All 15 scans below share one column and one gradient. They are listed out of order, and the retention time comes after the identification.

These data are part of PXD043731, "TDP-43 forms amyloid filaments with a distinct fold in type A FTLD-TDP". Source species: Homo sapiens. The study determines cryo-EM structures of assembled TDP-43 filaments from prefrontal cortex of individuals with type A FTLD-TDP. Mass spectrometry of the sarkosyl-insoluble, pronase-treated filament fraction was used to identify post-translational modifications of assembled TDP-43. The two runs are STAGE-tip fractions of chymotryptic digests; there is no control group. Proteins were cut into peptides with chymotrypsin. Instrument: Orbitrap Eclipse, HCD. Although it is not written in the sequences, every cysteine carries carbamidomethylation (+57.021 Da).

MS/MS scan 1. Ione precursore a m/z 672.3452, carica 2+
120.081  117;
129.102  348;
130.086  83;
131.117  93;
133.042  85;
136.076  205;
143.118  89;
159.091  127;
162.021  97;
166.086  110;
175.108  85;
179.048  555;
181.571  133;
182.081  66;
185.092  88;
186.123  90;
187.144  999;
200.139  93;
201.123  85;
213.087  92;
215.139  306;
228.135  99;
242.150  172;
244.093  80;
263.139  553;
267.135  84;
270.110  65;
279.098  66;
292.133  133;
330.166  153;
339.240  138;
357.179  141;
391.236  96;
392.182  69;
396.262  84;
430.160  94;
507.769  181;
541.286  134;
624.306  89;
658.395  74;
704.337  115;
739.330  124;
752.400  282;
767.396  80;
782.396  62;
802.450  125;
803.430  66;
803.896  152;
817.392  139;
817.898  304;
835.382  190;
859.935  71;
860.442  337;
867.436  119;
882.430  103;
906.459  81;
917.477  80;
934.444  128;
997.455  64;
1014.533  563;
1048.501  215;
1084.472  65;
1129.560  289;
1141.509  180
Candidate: TIDPDGSGPLKPF - confident
Identified fragments:
187.144: a2
1014.533: y10
263.139: y2
215.139: b2
1129.560: y11
507.769: y10(2+)
330.166: b3
339.240: PLK internal
541.286: b11(2+)
802.450: y8
120.081: imm F
166.086: y1
391.236: y3
396.262: GPLK internal
917.477: y9
658.395: y6
270.110: PDG internal
Recorded at 72.5 min

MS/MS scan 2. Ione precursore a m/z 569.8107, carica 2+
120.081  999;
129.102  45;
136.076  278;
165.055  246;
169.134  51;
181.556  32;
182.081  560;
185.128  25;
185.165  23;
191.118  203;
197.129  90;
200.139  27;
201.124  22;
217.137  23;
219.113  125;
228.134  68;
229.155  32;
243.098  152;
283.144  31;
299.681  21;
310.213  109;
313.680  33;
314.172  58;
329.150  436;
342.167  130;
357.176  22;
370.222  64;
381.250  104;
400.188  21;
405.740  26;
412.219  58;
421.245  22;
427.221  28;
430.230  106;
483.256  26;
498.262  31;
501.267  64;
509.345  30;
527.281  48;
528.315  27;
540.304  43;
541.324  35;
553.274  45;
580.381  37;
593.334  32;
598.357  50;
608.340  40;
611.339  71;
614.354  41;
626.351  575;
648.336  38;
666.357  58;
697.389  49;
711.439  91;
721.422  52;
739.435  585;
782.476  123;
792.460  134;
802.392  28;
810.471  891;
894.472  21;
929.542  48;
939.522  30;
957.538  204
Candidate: KATEPVIAFY - confident
Identified fragments:
120.081: imm F
810.471: b8
739.435: b7
626.351: b6
182.081: y1
329.150: y2
136.076: imm Y
957.538: b9
191.118: AF-28 internal
792.460: b8-18
219.113: AF internal
782.476: a8
310.213: PVI internal
430.230: b4
381.250: PVIA internal
711.439: a7
197.129: PV internal
370.222: b7(2+)
412.219: b4-18
721.422: b7-18
169.134: PV-28 internal
598.357: a6
929.542: a9
527.281: b5
608.340: b6-18
313.680: b6(2+)
939.522: b9-18
427.221: TEPV internal
200.139: b2
528.315: PVIAF internal
405.740: b8(2+)
185.128: IA internal
400.188: y3
Recorded at 77.3 min

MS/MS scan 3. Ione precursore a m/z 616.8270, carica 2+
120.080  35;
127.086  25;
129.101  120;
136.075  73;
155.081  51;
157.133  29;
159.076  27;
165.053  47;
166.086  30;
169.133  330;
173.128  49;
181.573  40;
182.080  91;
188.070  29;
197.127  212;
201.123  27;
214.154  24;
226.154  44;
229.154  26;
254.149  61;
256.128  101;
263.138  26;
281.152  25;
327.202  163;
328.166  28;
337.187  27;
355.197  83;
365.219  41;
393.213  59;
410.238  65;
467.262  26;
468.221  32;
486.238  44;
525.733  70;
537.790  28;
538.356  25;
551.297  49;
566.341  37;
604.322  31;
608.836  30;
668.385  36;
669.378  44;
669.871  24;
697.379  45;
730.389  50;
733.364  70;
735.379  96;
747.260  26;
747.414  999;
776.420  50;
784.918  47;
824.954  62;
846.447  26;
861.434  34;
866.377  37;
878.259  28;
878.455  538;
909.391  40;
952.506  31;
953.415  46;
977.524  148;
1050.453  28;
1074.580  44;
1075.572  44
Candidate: TGPVMPVRNVY - confident
Identified fragments:
747.414: y6
878.455: y7
169.133: PV-28 internal
197.127: PV internal
327.202: a4
977.524: y8
256.128: b3
182.080: y1
355.197: b4
136.075: imm Y
254.149: GPV internal
155.081: GP internal
730.389: y6-17
551.297: y4
486.238: b5
1074.580: y9
566.341: PVRNV internal
861.434: y7-17
468.221: b5-18
952.506: b9
328.166: PVM internal
537.790: y9(2+)
337.187: b4-18
159.076: b2
263.138: y2-18
281.152: y2
127.086: GP-28 internal
Recorded at 56.4 min

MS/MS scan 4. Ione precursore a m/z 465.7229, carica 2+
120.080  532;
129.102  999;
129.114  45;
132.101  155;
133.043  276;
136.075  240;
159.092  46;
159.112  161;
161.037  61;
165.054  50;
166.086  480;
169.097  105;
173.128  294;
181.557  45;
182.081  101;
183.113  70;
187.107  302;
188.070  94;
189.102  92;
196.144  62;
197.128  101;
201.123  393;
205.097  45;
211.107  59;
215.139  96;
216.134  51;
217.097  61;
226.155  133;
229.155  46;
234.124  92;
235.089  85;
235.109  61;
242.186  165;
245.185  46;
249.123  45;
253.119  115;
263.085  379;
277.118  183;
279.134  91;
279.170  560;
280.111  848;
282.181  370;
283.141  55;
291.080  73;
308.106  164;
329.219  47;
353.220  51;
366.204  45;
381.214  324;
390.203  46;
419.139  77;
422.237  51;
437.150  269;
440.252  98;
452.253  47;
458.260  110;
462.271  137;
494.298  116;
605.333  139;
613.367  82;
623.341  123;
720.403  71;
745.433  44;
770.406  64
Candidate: CFEIKSF - confident
Identified fragments:
280.111: a2
120.080: imm F
166.086: y1
381.214: y3
133.043: a1
437.150: b3
308.106: b2
605.333: y5-18
623.341: y5
494.298: y4
253.119: y2
458.260: EIKS internal
419.139: b3-18
770.406: y6
235.109: y2-18
329.219: IKS internal
390.203: FEI internal
Recorded at 65.3 min

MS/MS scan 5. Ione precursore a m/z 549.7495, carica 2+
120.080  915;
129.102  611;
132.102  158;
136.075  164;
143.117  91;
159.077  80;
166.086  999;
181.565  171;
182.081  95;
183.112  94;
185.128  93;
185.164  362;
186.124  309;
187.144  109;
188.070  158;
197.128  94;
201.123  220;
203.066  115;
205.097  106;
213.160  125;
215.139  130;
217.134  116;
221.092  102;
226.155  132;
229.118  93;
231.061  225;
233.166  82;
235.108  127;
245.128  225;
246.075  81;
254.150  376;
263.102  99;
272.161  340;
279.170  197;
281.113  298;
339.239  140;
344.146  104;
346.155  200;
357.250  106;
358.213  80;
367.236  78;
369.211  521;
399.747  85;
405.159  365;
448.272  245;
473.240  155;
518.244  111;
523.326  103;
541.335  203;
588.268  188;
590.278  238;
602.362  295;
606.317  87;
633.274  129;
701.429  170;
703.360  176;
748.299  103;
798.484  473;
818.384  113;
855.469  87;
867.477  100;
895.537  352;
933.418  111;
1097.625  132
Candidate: GKCPFIDDF - confident
Identified fragments:
166.086: y1
120.080: imm F
405.159: CPF internal
186.124: b2
281.113: y2
590.278: b5
346.155: b3
588.268: PFIDD internal
703.360: b6
473.240: PFID internal
818.384: b7
933.418: b8
518.244: CPFI internal
344.146: IDD internal
263.102: y2-18
358.213: PFI internal
Probably mixed in: LVPKLTTPPVNTRVL (3+, m/z 550.01): y1 132.102, b2 213.160, y5 602.362, y6 701.429, y7 798.484, y8 895.537, y10 1097.625
Recorded at 77.0 min

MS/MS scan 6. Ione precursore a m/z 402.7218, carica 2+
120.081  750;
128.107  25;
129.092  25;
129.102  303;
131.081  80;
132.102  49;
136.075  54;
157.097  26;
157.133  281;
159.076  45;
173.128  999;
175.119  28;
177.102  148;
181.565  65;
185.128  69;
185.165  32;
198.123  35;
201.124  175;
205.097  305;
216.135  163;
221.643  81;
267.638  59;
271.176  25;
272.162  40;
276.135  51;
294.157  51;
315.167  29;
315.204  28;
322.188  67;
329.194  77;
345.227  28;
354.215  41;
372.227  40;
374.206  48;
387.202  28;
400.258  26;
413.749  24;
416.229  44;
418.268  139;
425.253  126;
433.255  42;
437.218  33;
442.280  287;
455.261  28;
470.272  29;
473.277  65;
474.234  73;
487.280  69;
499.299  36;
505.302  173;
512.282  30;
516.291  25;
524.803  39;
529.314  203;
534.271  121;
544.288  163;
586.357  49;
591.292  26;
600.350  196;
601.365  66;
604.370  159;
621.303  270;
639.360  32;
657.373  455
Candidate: FGASPGRL - confident
Identified fragments:
120.081: imm F
657.373: y7
205.097: b2
442.280: y4
529.314: y5
600.350: y6
177.102: a2
425.253: y4-17
221.643: y4(2+)
329.194: y7(2+)
276.135: b3
132.102: y1
639.360: y7-18
512.282: y5-17
345.227: y3
271.176: y2-17
Recorded at 35.0 min

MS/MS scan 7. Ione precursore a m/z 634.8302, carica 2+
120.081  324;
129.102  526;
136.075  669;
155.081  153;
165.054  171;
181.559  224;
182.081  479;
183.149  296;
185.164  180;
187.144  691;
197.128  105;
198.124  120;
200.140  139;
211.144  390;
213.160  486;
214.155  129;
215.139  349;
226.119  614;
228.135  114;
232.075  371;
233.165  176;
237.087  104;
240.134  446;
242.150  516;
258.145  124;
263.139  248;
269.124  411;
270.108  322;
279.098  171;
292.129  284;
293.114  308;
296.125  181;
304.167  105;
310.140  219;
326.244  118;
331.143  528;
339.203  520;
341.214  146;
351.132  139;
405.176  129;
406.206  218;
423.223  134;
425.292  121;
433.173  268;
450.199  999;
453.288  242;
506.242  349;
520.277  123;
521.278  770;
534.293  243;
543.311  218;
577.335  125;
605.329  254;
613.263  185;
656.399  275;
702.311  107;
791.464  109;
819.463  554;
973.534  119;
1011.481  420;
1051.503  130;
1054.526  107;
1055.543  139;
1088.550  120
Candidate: TLAKELYPGNY - confident
Identified fragments:
450.199: y4
187.144: a2
136.075: imm Y
819.463: b7
182.081: y1
269.124: PGN internal
215.139: b2
656.399: b6
433.173: y4-17
534.293: KELY internal
543.311: b5
613.263: y5
296.125: y2
279.098: y2-17
973.534: b9
791.464: a7
1054.526: y9
197.128: b2-18
Recorded at 61.5 min

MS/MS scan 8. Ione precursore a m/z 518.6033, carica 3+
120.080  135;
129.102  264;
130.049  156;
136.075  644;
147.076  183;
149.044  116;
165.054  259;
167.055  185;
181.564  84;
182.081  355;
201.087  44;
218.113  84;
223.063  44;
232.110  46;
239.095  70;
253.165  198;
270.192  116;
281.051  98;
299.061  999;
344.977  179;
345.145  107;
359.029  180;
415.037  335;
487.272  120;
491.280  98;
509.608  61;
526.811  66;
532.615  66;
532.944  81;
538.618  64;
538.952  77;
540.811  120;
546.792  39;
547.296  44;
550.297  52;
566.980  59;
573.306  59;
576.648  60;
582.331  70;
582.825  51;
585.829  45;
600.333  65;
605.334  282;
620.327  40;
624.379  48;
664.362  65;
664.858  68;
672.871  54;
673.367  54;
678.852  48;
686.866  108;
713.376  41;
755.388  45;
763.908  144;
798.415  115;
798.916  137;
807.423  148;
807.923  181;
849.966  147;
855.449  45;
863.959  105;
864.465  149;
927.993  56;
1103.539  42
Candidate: LRPKEKNDVEYY - confident
Identified fragments:
136.075: imm Y
182.081: y1
605.334: b10(2+)
253.165: b2-17
540.811: b9(2+)
270.192: b2
686.866: b11(2+)
345.145: y2
491.280: b8(2+)
624.379: b5
Recorded at 22.3 min

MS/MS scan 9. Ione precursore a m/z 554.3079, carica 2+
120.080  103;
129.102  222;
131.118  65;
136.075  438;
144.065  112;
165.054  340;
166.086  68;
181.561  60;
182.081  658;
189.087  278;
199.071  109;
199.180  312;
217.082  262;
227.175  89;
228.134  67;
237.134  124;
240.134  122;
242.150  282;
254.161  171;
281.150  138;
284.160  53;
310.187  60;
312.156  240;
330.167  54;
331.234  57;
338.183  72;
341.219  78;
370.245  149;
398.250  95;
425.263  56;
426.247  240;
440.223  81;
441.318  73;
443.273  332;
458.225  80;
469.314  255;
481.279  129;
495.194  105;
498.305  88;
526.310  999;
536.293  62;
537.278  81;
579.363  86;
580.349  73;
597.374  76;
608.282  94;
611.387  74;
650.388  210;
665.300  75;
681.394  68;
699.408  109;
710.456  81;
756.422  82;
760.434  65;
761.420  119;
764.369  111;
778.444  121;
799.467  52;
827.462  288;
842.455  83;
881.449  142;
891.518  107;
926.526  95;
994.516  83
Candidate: DTLQKLGAVY - confident
Identified fragments:
182.081: y1
136.075: imm Y
827.462: b8
242.150: LGA internal
189.087: a2
217.082: b2
312.156: b3-18
650.388: y6
370.245: LQK internal
281.150: y2
778.444: y7
761.420: y7-17
199.071: b2-18
699.408: b6
891.518: y8
926.526: b9
756.422: b7
458.225: b4
341.219: LGAV internal
681.394: b6-18
228.134: GAV internal
330.167: b3
799.467: a8
Recorded at 62.1 min

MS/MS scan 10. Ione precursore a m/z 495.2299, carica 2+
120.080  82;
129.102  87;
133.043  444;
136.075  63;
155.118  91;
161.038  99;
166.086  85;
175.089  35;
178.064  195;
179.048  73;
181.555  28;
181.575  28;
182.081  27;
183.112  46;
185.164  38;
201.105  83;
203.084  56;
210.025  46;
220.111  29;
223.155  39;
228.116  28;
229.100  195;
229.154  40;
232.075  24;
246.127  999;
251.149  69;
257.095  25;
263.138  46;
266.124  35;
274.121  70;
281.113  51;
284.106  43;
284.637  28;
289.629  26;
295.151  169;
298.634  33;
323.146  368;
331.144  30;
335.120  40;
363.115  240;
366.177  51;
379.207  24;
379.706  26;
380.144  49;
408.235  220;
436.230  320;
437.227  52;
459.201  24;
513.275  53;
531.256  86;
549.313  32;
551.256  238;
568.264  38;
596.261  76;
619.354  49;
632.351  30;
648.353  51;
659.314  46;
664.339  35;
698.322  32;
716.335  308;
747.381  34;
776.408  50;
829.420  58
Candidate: CLGGAHIDF - confident
Identified fragments:
246.127: a2
133.043: a1
323.146: GGAH internal
716.335: y7
531.256: y4
166.086: y1
120.080: imm F
596.261: b6
274.121: b2
829.420: y8
281.113: y2
366.177: HID internal
659.314: y6
568.264: a6
266.124: GAH internal
298.634: b6(2+)
698.322: y7-18
331.144: b3
289.629: b6-18(2+)
379.207: GAHI internal
459.201: b5
Recorded at 62.7 min

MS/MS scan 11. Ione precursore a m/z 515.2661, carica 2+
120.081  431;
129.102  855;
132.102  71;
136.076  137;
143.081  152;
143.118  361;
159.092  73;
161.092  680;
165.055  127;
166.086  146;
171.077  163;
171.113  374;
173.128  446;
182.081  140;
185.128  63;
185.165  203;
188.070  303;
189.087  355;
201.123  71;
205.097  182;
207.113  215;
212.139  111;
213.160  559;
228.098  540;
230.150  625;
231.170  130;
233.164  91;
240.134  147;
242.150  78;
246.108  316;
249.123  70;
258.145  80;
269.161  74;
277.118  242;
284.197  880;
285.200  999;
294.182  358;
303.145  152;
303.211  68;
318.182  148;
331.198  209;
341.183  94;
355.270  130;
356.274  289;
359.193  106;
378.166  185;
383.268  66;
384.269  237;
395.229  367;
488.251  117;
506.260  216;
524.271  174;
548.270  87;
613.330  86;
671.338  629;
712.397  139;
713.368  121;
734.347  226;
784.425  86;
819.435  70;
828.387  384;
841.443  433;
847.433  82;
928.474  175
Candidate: TSGIFETKF - confident
Identified fragments:
161.092: a2
671.338: y5
228.098: b3-18
841.443: y7
120.081: imm F
395.229: y3
294.182: y2
189.087: b2
246.108: b3
506.260: b5
331.198: a4
378.166: FET internal
928.474: y8
524.271: y4
171.077: b2-18
318.182: GIF internal
240.134: SGI-18 internal
166.086: y1
488.251: b5-18
359.193: b4
341.183: b4-18
784.425: y6
258.145: SGI internal
Recorded at 70.3 min

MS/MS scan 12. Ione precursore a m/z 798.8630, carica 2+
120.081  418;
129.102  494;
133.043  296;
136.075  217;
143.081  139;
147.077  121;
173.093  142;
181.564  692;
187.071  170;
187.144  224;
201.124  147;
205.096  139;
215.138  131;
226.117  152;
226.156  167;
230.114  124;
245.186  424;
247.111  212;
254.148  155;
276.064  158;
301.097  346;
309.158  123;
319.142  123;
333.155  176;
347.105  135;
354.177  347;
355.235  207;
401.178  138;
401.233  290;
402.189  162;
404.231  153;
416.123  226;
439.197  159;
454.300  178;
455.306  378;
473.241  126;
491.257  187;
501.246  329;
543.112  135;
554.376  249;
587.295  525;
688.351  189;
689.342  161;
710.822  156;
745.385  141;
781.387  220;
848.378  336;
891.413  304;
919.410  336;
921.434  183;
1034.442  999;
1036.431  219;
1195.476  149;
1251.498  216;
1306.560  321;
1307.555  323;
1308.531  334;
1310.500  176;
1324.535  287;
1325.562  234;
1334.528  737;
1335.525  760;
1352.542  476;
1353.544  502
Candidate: RMLGETCADCGTIL - confident
Identified fragments:
1034.442: b9
1335.525: b12-17
1334.528: b12-18
587.295: b5
1353.544: b12 13C
1352.542: b12
245.186: y2
848.378: b7
919.410: b8
891.413: a8
133.043: imm C(cam)
401.233: b3
1251.498: b11
688.351: b6
347.105: CAD internal
Recorded at 64.8 min

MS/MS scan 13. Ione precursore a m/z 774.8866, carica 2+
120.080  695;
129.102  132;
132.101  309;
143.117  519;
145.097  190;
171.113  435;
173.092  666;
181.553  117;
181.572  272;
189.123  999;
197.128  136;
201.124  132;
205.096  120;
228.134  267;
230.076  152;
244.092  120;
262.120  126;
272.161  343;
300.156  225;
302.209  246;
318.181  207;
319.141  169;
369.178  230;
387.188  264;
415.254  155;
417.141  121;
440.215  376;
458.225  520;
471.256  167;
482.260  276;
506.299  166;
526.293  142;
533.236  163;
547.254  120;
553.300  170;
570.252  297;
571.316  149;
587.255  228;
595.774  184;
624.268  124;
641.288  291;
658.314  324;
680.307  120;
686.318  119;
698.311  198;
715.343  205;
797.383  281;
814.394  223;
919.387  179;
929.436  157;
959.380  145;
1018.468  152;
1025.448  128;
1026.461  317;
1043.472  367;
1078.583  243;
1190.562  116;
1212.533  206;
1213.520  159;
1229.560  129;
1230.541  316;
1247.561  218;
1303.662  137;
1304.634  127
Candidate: TAVSNNAGVDNFGLGL - confident
Identified fragments:
189.123: y2
120.080: imm F
173.092: b2
171.113: y2-18
1043.472: b11
272.161: b3
658.314: b7
1026.461: b11-17
1230.541: b13-17
132.101: y1
570.252: b6-17
641.288: b7-17
797.383: b9-17
228.134: AGV internal
302.209: y3
814.394: b9
1247.561: b13
318.181: FGL internal
715.343: b8
698.311: b8-17
145.097: a2
319.141: NFG internal
506.299: y5
929.436: b10
230.076: DN internal
1229.560: b13-18
1025.448: b11-18
262.120: NF internal
205.096: FG internal
1190.562: b12
Recorded at 95.9 min

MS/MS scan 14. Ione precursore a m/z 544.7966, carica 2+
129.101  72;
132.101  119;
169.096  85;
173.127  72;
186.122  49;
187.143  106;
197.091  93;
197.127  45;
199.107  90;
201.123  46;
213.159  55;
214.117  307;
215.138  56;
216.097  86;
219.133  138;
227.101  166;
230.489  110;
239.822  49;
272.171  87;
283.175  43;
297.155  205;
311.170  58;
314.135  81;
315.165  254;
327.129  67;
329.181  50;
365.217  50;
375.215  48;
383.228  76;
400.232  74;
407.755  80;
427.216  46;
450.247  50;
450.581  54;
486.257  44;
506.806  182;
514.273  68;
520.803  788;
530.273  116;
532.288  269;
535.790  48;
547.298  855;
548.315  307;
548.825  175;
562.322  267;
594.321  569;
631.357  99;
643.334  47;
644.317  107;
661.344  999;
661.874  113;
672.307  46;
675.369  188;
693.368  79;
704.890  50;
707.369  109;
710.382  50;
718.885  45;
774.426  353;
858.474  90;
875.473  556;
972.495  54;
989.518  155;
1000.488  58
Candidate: VNTINPGARF - confident
Identified fragments:
661.344: y6
547.298: y5
875.473: y8
774.426: y7
214.117: b2
315.165: b3
297.155: b3-18
989.518: y9
530.273: y5-17
644.317: y6-17
187.143: TI-28 internal
197.091: b2-17
216.097: NT internal
311.170: NTI-18 internal
215.138: TI internal
972.495: y9-17
450.247: y4
329.181: NTI internal
186.122: a2
375.215: y3-18
535.790: precursor-18(2+)
197.127: TI-18 internal
486.257: y9-18(2+)
Recorded at 46.3 min

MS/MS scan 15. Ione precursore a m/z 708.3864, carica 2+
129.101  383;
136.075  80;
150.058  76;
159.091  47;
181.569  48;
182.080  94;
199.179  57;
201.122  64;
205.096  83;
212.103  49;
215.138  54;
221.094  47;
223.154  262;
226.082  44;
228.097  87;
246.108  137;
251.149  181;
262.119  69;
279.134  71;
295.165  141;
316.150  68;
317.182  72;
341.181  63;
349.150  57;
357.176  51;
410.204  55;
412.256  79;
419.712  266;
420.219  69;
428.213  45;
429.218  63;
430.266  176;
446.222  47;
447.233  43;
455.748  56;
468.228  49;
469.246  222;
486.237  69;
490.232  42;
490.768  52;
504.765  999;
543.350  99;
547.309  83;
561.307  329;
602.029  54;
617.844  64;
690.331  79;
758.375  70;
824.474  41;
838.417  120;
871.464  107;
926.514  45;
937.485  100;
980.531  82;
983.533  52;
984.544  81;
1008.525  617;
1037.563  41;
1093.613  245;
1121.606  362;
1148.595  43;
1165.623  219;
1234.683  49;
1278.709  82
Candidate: HIQTRSDVAILY - confident
Identified fragments:
504.765: b9(2+)
1008.525: b9
1121.606: b10
561.307: b10(2+)
419.712: b7(2+)
223.154: a2
1093.613: a10
469.246: b8(2+)
1165.623: y10
251.149: b2
295.165: y2
838.417: b7
937.485: b8
182.080: y1
1278.709: y11
980.531: a9
136.075: imm Y
617.844: b11(2+)
1234.683: b11
1148.595: y10-17
1037.563: y9
Recorded at 53.8 min